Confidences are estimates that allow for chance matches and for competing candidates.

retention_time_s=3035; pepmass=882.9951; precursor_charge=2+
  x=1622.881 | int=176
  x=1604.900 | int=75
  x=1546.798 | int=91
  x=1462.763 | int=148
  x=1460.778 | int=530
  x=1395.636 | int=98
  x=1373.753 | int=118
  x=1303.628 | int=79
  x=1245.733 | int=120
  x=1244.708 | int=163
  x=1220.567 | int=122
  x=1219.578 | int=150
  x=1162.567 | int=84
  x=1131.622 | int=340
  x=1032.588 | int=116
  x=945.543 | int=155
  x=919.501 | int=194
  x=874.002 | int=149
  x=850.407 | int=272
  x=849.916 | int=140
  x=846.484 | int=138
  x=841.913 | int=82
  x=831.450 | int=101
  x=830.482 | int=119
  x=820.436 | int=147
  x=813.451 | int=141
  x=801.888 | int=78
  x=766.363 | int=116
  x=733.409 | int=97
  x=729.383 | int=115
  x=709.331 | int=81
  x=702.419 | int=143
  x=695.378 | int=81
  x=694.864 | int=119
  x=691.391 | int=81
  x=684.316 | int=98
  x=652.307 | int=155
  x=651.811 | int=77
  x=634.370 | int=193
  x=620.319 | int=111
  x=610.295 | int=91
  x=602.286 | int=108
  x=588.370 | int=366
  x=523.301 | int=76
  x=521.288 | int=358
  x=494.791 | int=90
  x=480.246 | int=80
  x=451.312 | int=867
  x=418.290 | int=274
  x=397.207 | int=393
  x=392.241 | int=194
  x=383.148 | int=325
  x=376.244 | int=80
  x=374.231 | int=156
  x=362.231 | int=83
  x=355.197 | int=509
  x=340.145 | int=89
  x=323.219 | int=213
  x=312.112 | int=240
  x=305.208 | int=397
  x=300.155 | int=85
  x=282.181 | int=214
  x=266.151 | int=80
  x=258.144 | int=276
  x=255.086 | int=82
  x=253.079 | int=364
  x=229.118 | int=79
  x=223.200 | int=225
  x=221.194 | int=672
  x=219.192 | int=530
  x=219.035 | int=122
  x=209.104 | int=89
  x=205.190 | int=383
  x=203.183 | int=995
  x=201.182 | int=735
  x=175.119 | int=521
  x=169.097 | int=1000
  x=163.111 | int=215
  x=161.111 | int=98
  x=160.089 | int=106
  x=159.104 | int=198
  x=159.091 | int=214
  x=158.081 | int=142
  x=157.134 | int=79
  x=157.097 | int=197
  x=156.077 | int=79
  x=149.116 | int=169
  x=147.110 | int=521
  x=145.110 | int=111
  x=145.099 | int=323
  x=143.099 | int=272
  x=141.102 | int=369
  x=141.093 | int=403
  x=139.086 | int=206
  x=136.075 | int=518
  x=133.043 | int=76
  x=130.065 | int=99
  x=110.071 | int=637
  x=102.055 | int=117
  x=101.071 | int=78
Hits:
1. [+304.2054]-SEIGEVILVGGMTR: probable
Elemental formula: C69[13C]7H133N20[15N]O24S
Monoisotopic mass: 1763.9758 Da
Bond coverage: 9 of 13
Neutral mass: 1763.976 Da
Order taken from the database: V9-T13
Ion assignments:
  175.119 y1+
  521.288 b2+
  1131.622 y11+
  392.241 b1+
  919.501 b6+
  634.370 b3+
  1244.708 y12+
  945.543 y9+
  874.002 precursor-H2O++
  820.436 b5+
  846.484 y8+
  1373.753 y13+
  102.055 imm(E)
  1032.588 b7+
  620.319 y6+
  733.409 y7+
  691.391 b4+

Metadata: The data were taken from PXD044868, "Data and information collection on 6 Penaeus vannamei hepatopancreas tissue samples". The material is from Penaeus vannamei. Experimental condition: material: hepatopancreas; treatment: white spot syndrome virus infection; time: 12 h post infection. Protease used: trypsin. Measurements were performed with Q Exactive HF as the instrument.